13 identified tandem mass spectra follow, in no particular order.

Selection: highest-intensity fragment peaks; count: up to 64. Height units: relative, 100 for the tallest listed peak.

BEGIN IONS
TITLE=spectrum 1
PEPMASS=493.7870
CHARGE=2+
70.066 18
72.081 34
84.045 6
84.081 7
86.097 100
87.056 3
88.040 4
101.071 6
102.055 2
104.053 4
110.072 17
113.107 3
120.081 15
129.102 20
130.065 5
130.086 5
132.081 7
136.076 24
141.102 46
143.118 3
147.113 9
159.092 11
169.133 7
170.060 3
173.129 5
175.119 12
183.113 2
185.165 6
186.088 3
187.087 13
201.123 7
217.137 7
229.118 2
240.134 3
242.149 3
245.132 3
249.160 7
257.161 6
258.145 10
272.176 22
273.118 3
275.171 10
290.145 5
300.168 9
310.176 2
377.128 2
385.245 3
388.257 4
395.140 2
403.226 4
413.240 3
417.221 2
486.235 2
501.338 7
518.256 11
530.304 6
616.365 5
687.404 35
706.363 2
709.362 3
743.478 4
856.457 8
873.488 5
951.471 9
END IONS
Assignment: LWADLIQK (prob. 99%)
Error: -0.2 ppm
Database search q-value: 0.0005
Ions assigned:
mz,ion
147.113,y1+
275.171,y2+
388.257,y3+
501.338,y4+
616.365,y5+
687.404,y6+
873.488,y7+
300.168,b2+
486.235,b4+
129.102,y1-H2O+
130.086,y1-NH3+
257.161,y2-H2O+
258.145,y2-NH3+
856.457,y7-NH3+
272.176,a2+
413.240,int(ADLI)
84.045,immonium Q-NH3
84.081,immonium K-NH3
86.097,immonium L/I
88.040,immonium D
101.071,immonium Q
159.092,immonium W

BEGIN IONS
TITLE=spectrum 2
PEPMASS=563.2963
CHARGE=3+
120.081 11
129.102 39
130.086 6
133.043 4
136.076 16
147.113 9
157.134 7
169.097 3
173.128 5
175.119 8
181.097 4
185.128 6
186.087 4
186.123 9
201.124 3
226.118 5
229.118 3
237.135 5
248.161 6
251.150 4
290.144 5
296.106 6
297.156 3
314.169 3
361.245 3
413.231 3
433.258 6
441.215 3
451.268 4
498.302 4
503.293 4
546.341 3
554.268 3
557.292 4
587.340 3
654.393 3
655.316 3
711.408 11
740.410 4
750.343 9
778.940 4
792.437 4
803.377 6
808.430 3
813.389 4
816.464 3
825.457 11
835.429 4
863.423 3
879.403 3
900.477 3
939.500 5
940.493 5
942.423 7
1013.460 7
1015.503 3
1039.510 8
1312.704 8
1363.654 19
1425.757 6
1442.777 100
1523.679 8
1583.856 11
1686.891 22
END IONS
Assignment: GKGTFDSGLNGGVHLTK (prob. 99%)
Error: -1.1 ppm
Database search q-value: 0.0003
Ions assigned:
mz,ion
147.113,y1+
248.161,y2+
361.245,y3+
498.302,y4+
654.393,y6+
711.408,y7+
825.457,y8+
413.231,y8++
186.123,b2+
750.343,b8+
863.423,b9+
129.102,y1-H2O+
130.086,y1-NH3+
808.430,y8-NH3+
169.097,b2-NH3+
226.118,b3-NH3+
655.316,b14-H2O++
835.429,a9+
557.292,precursor-H2O+++
451.268,int(VHLT)
120.081,immonium F

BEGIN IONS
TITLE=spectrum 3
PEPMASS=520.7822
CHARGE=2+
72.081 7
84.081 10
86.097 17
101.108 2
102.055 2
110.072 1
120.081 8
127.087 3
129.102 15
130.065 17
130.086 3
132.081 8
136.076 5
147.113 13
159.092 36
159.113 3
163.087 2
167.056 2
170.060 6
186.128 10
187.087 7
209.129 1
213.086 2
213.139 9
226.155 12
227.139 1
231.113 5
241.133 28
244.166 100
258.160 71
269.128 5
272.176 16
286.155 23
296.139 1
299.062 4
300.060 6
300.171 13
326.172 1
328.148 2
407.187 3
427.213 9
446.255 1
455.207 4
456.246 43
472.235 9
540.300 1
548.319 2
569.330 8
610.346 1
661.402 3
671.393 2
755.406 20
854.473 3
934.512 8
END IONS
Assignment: WVWIPDPK (prob. 99%)
Error: +0.7 ppm
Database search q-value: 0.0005
Ions assigned:
mz,ion
147.113,y1+
244.166,y2+
456.246,y4+
569.330,y5+
755.406,y6+
854.473,y7+
286.155,b2+
472.235,b3+
129.102,y1-H2O+
130.086,y1-NH3+
226.155,y2-H2O+
227.139,y2-NH3+
258.160,a2+
213.086,int(PD)
272.176,int(WI-CO)
300.171,int(WI)
326.172,int(IPD)
72.081,immonium V
84.081,immonium K-NH3
86.097,immonium L/I
101.108,immonium K
159.092,immonium W

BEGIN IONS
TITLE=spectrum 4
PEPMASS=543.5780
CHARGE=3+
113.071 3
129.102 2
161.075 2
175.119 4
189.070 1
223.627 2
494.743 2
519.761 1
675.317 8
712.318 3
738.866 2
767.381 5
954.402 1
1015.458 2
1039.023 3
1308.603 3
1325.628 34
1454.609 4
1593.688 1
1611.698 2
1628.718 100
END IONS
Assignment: GMDGPRGPGEGGDRDR (prob. 90%)
Error: +0.0 ppm
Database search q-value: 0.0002
Ions assigned:
mz,ion
175.119,y1+
223.627,y3++
675.317,y6+
1015.458,y10+
1325.628,y13+
189.070,b2+
954.402,b10+
1454.609,b15+
1308.603,y13-NH3+
712.318,y14-NH3++
161.075,a2+
1628.718,precursor+

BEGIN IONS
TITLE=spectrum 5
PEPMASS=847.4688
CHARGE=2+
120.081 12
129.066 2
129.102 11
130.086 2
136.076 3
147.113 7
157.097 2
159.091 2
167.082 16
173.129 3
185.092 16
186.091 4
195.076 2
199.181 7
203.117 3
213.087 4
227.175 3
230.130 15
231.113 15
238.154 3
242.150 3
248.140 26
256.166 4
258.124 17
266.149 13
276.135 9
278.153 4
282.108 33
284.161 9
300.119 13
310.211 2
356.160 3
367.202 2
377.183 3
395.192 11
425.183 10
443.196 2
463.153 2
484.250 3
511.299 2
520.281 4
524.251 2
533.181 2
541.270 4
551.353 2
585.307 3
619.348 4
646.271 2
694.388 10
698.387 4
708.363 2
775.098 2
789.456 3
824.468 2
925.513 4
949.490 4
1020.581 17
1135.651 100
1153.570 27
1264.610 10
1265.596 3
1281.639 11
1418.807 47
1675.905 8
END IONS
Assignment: QFPSVPLVQLGSFFK (prob. 90%)
Error: -0.5 ppm
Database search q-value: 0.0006
Ions assigned:
mz,ion
147.113,y1+
585.307,y5+
698.387,y6+
925.513,y8+
1135.651,y10+
1418.807,y13+
276.135,b2+
129.102,y1-H2O+
130.086,y1-NH3+
1020.581,y9-H2O+
258.124,b2-H2O+
356.160,b3-NH3+
443.196,b4-NH3+
248.140,a2+
157.097,int(PS-CO)
167.082,int(PS-H2O)
185.092,int(PS)
242.150,int(QL)
266.149,int(PSV-H2O)
284.161,int(PSV)
310.211,int(VPL)
551.353,int(PLVQL)
120.081,immonium F

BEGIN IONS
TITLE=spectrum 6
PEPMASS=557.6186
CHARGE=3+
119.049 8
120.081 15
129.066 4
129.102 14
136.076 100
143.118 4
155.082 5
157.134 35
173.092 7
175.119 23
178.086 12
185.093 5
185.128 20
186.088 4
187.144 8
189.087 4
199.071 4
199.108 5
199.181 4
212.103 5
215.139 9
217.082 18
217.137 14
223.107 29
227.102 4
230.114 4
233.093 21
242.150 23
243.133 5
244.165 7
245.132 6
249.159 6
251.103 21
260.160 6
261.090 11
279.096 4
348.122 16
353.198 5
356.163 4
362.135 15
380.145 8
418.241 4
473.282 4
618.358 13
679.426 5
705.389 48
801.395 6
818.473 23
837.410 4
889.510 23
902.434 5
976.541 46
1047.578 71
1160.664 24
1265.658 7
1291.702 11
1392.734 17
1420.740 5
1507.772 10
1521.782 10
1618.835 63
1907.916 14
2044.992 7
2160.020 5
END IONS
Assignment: YSEM(ox)IAAAISSLKDR (prob. 99%)
Error: -0.3 ppm
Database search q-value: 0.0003
Ions assigned:
mz,ion
175.119,y1+
418.241,y3+
618.358,y5+
705.389,y6+
353.198,y6++
818.473,y7+
889.510,y8+
1291.702,y12+
1420.740,y13+
1507.772,y14+
251.103,b2+
380.145,b3+
233.093,b2-H2O+
362.135,b3-H2O+
223.107,a2+
136.076,immonium Y

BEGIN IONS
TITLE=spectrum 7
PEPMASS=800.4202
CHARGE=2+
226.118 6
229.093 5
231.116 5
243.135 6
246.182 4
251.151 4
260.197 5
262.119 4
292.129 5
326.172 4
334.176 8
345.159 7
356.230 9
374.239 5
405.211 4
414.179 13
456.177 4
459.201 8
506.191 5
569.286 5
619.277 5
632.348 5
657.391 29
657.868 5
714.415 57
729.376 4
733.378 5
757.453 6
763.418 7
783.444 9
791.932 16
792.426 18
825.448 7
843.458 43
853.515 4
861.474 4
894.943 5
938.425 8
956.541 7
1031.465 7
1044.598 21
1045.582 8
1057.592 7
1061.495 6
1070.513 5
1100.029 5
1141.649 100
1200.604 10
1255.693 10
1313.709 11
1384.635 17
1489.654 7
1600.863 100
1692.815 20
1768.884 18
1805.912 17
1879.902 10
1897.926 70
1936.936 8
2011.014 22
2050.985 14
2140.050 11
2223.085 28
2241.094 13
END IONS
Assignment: MVNNPPALTSLSEVK (prob. 90%)
Error: -5.0 ppm
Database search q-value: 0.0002
Ions assigned:
mz,ion
246.182,y2+
763.418,y7+
1044.598,y10+
1141.649,y11+
1255.693,y12+
231.116,b2+
345.159,b3+
459.201,b4+

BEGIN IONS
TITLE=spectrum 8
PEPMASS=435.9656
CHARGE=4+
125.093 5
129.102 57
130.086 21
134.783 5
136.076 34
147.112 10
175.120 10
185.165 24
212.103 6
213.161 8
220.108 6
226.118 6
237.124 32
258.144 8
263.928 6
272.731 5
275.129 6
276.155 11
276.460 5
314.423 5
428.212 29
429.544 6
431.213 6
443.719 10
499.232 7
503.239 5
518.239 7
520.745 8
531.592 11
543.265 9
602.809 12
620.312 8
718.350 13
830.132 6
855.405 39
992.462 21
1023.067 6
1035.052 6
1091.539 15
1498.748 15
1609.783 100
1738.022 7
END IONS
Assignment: (ac)-AENKELQHEKSEEK (prob. 90%)
Error: +0.4 ppm
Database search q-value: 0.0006
Ions assigned:
mz,ion
147.112,y1+
276.155,y2+
443.719,y7++
1498.748,y12+
543.265,y13+++
855.405,b7+
428.212,b7++
992.462,b8+
129.102,y1-H2O+
130.086,y1-NH3+
258.144,y2-H2O+
499.232,y8-NH3++
1609.783,y13-H2O+

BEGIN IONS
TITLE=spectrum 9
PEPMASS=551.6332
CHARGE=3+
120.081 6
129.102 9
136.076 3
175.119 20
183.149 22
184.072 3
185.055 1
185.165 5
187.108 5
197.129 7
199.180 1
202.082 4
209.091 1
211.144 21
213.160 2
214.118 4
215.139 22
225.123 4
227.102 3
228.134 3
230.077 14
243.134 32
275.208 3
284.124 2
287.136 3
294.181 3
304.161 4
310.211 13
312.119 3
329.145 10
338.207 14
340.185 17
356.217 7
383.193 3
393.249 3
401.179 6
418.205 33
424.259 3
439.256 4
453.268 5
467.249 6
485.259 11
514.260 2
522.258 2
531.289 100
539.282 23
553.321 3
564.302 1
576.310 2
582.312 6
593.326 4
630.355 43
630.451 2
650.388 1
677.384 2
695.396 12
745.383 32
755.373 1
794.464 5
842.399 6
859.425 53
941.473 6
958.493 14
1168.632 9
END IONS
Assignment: ELLEPLVNDVLNER (prob. 99%)
Error: -0.2 ppm
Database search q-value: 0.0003
Ions assigned:
mz,ion
175.119,y1+
304.161,y2+
418.205,y3+
531.289,y4+
630.355,y5+
745.383,y6+
859.425,y7+
958.493,y8+
1168.632,y10+
243.134,b2+
356.217,b3+
485.259,b4+
582.312,b5+
695.396,b6+
794.464,b7+
287.136,y2-NH3+
401.179,y3-NH3+
514.260,y4-NH3+
842.399,y7-NH3+
941.473,y8-NH3+
576.310,y10-NH3++
225.123,b2-H2O+
338.207,b3-H2O+
467.249,b4-H2O+
564.302,b5-H2O+
677.384,b6-H2O+
215.139,a2+
183.149,int(PL-CO)
185.165,int(LV-CO)
202.082,int(ND-CO)
209.091,int(EP-H2O)
211.144,int(PL)
213.160,int(LV)
214.118,int(VN)
227.102,int(EP)
228.134,int(LN)
230.077,int(ND)
310.211,int(PLV)
329.145,int(VND)
340.185,int(LEP)
439.256,int(EPLV)
453.268,int(LLEP)
539.282,int(PLVND)

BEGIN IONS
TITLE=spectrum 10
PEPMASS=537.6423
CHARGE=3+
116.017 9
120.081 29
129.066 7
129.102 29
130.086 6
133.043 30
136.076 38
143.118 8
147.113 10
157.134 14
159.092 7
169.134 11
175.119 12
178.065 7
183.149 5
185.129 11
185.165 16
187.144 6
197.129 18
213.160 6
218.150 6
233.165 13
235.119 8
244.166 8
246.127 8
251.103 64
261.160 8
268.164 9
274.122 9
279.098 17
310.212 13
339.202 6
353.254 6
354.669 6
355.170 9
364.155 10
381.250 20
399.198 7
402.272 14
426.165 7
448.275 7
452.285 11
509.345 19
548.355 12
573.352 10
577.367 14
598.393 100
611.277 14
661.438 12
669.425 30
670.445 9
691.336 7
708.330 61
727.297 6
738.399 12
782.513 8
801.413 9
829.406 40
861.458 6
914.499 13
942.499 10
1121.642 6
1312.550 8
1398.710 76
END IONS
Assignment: KPIGLC(cam)C(cam)IAPVIAAK (prob. 99%)
Error: +0.2 ppm
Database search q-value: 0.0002
Ions assigned:
mz,ion
147.113,y1+
218.150,y2+
402.272,y4+
598.393,y6+
669.425,y7+
782.513,y8+
509.345,b5+
829.406,b7+
129.102,y1-H2O+
130.086,y1-NH3+
801.413,a7+
268.164,int(PIG)
310.212,int(PVI)
381.250,int(PIGL)
452.285,int(PVIAA)
133.043,immonium C(cam)

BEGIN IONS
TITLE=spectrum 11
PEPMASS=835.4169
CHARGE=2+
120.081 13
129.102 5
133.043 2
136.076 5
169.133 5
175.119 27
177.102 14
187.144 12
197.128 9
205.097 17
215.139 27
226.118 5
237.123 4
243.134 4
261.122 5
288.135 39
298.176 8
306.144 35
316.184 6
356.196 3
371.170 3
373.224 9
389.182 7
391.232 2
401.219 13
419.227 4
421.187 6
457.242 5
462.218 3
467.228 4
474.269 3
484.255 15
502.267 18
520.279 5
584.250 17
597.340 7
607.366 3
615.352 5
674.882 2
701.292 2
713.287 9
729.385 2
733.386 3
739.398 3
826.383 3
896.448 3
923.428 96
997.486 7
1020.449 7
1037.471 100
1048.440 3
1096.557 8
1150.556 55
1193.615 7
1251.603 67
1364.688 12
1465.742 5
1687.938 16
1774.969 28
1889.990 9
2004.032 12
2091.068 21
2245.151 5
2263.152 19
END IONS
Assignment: GFTLTINPLEYMDR (prob. 99%)
Error: +0.7 ppm
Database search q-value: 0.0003
Ions assigned:
mz,ion
175.119,y1+
421.187,y3+
584.250,y4+
713.287,y5+
826.383,y6+
923.428,y7+
462.218,y7++
1037.471,y8+
1150.556,y9+
1251.603,y10+
1364.688,y11+
1465.742,y12+
205.097,b2+
306.144,b3+
419.227,b4+
520.279,b5+
1020.449,y8-NH3+
288.135,b3-H2O+
401.219,b4-H2O+
502.267,b5-H2O+
615.352,b6-H2O+
177.102,a2+
391.232,a4+
187.144,int(TL-CO)
197.128,int(TL-H2O)
215.139,int(TL)
243.134,int(LE)
298.176,int(TLT-H2O)
316.184,int(TLT)
120.081,immonium F
136.076,immonium Y

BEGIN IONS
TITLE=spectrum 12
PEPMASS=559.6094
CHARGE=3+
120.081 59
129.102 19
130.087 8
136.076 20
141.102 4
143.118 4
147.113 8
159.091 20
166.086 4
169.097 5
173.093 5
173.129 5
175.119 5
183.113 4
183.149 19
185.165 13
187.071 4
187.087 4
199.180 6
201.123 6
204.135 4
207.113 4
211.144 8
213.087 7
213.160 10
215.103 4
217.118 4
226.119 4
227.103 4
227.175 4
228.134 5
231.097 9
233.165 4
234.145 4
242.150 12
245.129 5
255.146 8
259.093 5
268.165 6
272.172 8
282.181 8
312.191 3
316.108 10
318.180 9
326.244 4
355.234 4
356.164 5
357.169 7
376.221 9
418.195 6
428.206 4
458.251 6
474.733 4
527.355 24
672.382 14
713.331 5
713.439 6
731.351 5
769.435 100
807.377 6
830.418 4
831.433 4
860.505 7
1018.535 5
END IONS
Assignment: LNSTTEMMPITWPR (prob. 90%)
Error: +0.1 ppm
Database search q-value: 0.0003
Ions assigned:
mz,ion
175.119,y1+
272.172,y2+
458.251,y3+
672.382,y5+
769.435,y6+
228.134,b2+
255.146,y2-NH3+
312.191,int(PIT)
159.091,immonium W

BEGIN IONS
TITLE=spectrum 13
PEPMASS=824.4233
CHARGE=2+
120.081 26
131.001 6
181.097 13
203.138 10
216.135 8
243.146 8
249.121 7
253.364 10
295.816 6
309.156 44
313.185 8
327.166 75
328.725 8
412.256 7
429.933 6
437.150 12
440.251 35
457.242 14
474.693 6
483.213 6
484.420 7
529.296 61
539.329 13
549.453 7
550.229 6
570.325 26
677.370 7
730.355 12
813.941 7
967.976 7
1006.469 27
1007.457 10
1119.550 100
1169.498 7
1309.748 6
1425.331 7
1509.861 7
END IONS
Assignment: NKDVLC(cam)FEIPTQIA (prob. 99%)
Error: -1.1 ppm
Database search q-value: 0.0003
Ions assigned:
mz,ion
203.138,y2+
529.296,y5+
243.146,b2+
457.242,b4+
570.325,b5+
730.355,b6+
1006.469,b8+
1119.550,b9+
313.185,y3-H2O+
309.156,int(PTQ-H2O)
327.166,int(PTQ)
437.150,int(C(cam)FE)
440.251,int(IPTQ)
550.229,int(LC(cam)FE)
120.081,immonium F

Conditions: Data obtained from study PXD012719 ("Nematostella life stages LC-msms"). The material is from Nematostella vectensis. Proteins were proteolysed with trypsin. The experiment used Q Exactive as its mass spectrometer. These are deconvoluted peaks, so an ion of higher charge, the precursor included, can appear at its 1+ m/z.